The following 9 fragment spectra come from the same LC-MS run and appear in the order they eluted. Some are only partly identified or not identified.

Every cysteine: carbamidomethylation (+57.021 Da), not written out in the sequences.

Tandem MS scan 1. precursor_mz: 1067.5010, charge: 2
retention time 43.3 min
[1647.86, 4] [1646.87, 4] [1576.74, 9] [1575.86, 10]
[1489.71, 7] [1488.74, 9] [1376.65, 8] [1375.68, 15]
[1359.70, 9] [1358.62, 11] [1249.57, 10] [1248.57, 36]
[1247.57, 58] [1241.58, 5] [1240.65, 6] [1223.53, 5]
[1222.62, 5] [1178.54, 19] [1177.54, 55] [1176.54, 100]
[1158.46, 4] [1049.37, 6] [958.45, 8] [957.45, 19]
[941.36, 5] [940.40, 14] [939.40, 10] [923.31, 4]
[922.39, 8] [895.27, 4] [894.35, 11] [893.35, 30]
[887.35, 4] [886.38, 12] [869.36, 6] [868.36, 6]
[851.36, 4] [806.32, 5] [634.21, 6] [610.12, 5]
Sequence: LSGNDASLQAPSVSGDAESAEK at M+1
Reliability: probable
Share of listed intensity explained: 89%
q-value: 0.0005
Annotated peaks: 634.21 y6, 806.32 y8 +GD, 893.35 y9 +S, 1176.54 y12 +PSV, 1247.57 y13 +A, 1375.68 y14 +Q, 1488.74 y15 +L, 1575.86 y16 +S, 1646.87 y17 +A, 886.38 b9, 957.45 b10 +A, 1240.65 b13 +PSV, 1158.46 y12-H2O, 1358.62 y14-NH3, 868.36 b9-H2O, 869.36 b9-NH3, 939.40 b10-H2O, 940.40 b10-NH3, 1222.62 b13-H2O, 1223.53 b13-NH3, 887.35 b9 13C, 894.35 y9 13C, 941.36 b10-NH3 13C, 958.45 b10 13C, 1177.54 y12 13C, 1241.58 b13 13C, 1248.57 y13 13C, 1359.70 y14-NH3 13C, 1376.65 y14 13C, 1489.71 y15 13C, 1576.74 y16 13C, 1647.86 y17 13C

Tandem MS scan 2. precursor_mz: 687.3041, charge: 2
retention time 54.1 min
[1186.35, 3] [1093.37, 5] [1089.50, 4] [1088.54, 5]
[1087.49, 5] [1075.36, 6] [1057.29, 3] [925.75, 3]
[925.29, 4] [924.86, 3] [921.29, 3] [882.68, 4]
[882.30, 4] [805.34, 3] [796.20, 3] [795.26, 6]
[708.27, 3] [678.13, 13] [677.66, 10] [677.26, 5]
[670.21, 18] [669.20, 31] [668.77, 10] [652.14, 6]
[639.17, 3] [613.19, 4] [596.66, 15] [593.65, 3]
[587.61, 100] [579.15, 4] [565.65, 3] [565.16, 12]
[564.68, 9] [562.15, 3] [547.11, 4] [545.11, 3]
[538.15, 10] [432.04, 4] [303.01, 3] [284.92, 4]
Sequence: SVEDFSEFEQR at M+1
Reliability: probable
Share of listed intensity explained: 11%
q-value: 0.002
Protein: Cytochrome B6 (HLI17_21570, A0A7Y2R7T7)
Annotated peaks: 303.01 y2 +QR, 432.04 y3 +E, 579.15 y4 +F, 708.27 y5 +E, 795.26 y6 +S, 1186.35 y9 +EDF, 678.13 p-H2O^2+, 796.20 y6 13C

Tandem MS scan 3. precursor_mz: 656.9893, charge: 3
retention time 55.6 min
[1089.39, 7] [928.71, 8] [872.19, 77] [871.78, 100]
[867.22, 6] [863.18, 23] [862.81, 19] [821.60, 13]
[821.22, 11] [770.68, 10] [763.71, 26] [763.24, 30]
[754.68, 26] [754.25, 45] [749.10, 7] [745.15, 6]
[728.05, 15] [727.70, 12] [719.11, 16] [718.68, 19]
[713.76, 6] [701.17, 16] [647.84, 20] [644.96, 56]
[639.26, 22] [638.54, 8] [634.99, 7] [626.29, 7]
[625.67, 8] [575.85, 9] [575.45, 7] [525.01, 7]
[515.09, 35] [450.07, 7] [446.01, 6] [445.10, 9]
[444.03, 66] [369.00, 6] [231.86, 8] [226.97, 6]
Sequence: ILTTGFHNEGPTWAPN[Deamidated]GR
Reliability: probable
Share of listed intensity explained: 54%
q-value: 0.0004
Annotated peaks: 231.86 y2 +GR, 444.03 y4 +PN[Deamidated], 515.09 y5 +A, 701.17 y6 +W, 450.07 y8^2+ +PT, 770.68 y14^2+, 821.60 y15^2+ +T, 871.78 y16^2+ +T, 928.71 y17^2+ +L, 226.97 b2 +IL, 634.99 b12^2+, 728.05 b13^2+ +W, 763.24 b14^2+ +A, 862.81 y16-H2O^2+, 867.22 b8-NH3, 625.67 b12-H2O^2+, 718.68 b13-H2O^2+, 754.25 b14-H2O^2+, 445.10 y4 13C

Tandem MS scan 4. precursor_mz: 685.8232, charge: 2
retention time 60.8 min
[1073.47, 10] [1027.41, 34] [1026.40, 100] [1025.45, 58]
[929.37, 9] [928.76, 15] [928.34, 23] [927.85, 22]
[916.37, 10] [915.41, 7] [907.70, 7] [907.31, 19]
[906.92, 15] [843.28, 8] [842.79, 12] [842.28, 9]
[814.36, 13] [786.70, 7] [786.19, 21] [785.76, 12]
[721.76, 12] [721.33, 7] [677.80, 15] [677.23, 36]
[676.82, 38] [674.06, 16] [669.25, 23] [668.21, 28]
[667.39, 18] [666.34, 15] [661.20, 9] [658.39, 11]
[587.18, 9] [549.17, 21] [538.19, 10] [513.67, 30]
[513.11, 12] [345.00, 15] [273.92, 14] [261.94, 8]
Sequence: TGDAPDFGAYISR at M+1
Reliability: confident
Share of listed intensity explained: 29%
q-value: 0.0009
Annotated peaks: 261.94 y2 +SR, 538.19 y4 +YI, 666.34 y6 +GA, 928.34 y8 +DF, 1025.45 y9 +P, 513.67 y9^2+, 273.92 b3 +TGD, 345.00 b4 +A, 814.36 b9-H2O, 677.23 p-NH3^2+

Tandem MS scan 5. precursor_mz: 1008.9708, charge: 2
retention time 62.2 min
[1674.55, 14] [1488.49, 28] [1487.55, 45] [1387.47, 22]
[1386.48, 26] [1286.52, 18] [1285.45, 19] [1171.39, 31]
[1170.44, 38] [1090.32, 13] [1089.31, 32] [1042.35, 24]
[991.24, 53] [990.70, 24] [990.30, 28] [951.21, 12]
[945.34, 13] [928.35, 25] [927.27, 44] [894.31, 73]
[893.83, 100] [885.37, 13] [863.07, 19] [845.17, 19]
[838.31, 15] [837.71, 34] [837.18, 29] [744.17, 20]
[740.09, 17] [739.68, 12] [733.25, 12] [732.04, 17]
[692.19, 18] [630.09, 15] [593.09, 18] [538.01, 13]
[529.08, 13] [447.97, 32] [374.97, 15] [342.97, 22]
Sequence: NDLWTTDKDGFNAYVEK at M+1
Reliability: confident
Share of listed intensity explained: 60%
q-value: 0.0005
Annotated peaks: 374.97 y3 +VEK, 538.01 y4 +Y, 927.27 y8, 1042.35 y9 +D, 1170.44 y10 +K, 1285.45 y11 +D, 1386.48 y12 +T, 1487.55 y13 +T, 744.17 y13^2+, 837.71 y14^2+ +W, 893.83 y15^2+ +L, 951.21 y16^2+ +D, 342.97 b3 +NDL, 529.08 b4 +W, 630.09 b5 +T, 1089.31 b9, 739.68 b13^2+, 928.35 y8 13C, 1090.32 b9 13C, 1171.39 y10 13C, 1286.52 y11 13C, 1387.47 y12 13C, 1488.49 y13 13C

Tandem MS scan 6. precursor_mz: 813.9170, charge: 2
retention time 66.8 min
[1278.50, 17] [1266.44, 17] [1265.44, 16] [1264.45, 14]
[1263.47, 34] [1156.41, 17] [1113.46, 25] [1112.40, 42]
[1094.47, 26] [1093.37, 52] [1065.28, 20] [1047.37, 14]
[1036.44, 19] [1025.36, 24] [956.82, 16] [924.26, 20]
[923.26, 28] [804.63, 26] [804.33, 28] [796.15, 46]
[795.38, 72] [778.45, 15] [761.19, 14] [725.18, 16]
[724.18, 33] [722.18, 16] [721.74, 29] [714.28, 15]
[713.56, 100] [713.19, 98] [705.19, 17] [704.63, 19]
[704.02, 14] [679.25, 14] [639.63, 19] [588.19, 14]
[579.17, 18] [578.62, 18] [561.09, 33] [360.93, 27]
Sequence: TVFGQGLQAYTVDAR at M+1
Reliability: confident
Share of listed intensity explained: 49%
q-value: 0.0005
Annotated peaks: 360.93 y3 +DAR, 561.09 y5 +TV, 724.18 y6 +Y, 795.38 y7 +A, 923.26 y8 +Q, 1036.44 y9 +L, 1093.37 y10 +G, 1278.50 y12 +GQ, 639.63 y12^2+, 713.56 y13^2+ +F, 1065.28 b10, 1265.44 b12 +TV, 1047.37 b10-H2O, 804.33 p-H2O^2+, 725.18 y6 13C, 924.26 y8 13C, 1094.47 y10 13C

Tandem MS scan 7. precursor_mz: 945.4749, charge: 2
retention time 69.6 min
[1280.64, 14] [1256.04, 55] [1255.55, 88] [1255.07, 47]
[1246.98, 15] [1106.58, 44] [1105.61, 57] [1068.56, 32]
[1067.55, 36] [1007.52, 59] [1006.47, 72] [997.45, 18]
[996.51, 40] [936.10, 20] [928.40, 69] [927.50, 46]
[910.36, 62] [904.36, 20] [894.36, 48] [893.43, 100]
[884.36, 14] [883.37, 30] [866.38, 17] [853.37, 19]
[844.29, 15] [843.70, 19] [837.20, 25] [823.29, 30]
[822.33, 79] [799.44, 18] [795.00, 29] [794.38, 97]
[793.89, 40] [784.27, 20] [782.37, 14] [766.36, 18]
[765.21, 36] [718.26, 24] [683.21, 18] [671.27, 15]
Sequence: IAQGADDIVIAGGVESMSR at M+1
Reliability: probable
Share of listed intensity explained: 47%
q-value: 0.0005
Annotated peaks: 765.21 y7, 822.33 y8 +G, 893.43 y9 +A, 1006.47 y10 +I, 1105.61 y11 +V, 853.37 y17^2+, 671.27 b7, 784.27 b8 +I, 883.37 b9 +V, 996.51 b10 +I, 1067.55 b11 +A, 1280.64 b14 +GGV, 866.38 b9-NH3, 936.10 p-H2O^2+, 823.29 y8 13C, 884.36 b9 13C, 894.36 y9 13C, 997.45 b10 13C, 1106.58 y11 13C

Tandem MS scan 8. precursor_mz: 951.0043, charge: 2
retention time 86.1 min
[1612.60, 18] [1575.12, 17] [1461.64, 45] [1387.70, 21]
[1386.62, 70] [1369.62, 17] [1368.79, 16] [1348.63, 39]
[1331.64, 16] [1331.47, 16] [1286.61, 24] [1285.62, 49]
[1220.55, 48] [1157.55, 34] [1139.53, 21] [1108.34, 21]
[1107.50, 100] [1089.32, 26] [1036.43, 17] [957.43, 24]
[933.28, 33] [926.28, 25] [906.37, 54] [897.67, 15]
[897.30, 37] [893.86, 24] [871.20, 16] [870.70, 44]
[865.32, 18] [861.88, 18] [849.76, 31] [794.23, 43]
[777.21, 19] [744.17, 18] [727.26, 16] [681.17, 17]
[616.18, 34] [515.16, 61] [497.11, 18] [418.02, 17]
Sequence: NPDIIQLYSLQTPN[Deamidated]GVK
Reliability: probable
Share of listed intensity explained: 67%
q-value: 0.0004
Annotated peaks: 418.02 y4, 515.16 y5 +P, 616.18 y6 +T, 744.17 y7 +Q, 1107.50 y10 +YSL, 1220.55 y11 +L, 1348.63 y12 +Q, 1461.64 y13 +I, 893.86 y16^2+ +PDI, 681.17 b6, 794.23 b7 +L, 957.43 b8 +Y, 1157.55 b10 +SL, 1285.62 b11 +Q, 1386.62 b12 +T, 497.11 y5-H2O, 727.26 y7-NH3, 1331.64 y12-NH3, 777.21 b7-NH3, 1139.53 b10-H2O, 1369.62 b12-NH3, 1108.34 y10 13C, 1286.61 b11 13C, 1387.70 b12 13C

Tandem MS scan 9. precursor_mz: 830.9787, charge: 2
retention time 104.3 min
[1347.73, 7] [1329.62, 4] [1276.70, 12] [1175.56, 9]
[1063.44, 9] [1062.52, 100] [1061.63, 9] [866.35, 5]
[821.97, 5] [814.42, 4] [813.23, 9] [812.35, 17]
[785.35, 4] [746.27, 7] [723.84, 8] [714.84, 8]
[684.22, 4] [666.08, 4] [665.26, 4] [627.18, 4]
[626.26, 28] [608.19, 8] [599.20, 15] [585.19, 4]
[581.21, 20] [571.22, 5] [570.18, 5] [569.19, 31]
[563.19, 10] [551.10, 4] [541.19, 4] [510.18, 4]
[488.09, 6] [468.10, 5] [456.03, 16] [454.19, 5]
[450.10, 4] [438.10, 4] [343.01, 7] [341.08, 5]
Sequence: TLVATLPVYLN[Deamidated]ALSGK
Reliability: likely
Annotated peaks: 866.35 y8, 1062.52 y10 +PV, 1175.56 y11 +L, 1276.70 y12 +T, 1347.73 y13 +A, 723.84 y14^2+ +V, 599.20 b6, 1329.62 y13-H2O, 714.84 y14-H2O^2+, 468.10 b5-H2O, 581.21 b6-H2O, 821.97 p-H2O^2+, 1063.44 y10 13C

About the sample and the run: Sample source (organism): Rhizobium cf. leguminosarum. Proteolytic enzyme: trypsin. Instrument and fragmentation method: LTQ Orbitrap Elite, CID. MS2 resolution: low (0.5 m/z tolerance).